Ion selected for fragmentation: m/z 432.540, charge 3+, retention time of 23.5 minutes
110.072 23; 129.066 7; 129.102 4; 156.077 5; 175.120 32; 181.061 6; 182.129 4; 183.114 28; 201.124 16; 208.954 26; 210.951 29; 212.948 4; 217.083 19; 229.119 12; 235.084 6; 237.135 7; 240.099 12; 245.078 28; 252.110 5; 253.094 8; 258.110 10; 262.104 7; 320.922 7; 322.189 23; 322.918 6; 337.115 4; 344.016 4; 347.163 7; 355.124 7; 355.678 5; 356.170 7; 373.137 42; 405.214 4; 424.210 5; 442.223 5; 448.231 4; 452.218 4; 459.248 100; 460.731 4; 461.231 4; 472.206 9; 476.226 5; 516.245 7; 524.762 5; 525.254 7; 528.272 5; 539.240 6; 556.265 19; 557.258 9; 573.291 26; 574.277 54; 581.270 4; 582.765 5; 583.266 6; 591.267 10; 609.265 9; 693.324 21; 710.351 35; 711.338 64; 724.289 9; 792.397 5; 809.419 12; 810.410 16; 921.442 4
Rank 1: IDEQ(+0.98)VHNHFR - likely, 75% or IDEQVHN(+0.98)HFR - long shot, 10% or IDEQVHNHFR via the M+1 peak - long shot, 5%
Species: Homo sapiens
Matched peaks under the best match: y1 at 175.120, y2 at 322.189, y3 at 459.248, y4 at 573.291, y5 at 710.351, y5++ at 355.678, y6 at 809.419, y6++ at 405.214, b2 at 229.119, y3-NH3 at 442.223, y4-NH3 at 556.265, y5-NH3 at 693.324, y5-NH3++ at 347.163, y6-NH3 at 792.397, y7-NH3 at 921.442, y8-H2O++ at 525.254, y9-H2O++ at 582.765, a2 at 201.124, internal-DE-CO at 217.083, internal-VH at 237.135, internal-DE at 245.078, internal-HN at 252.110, immonium H at 110.072, y9-H2O++ isotope at 583.266

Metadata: Organism of origin: Homo sapiens. Digestion protease: trypsin. The experiment used HCD for fragmentation.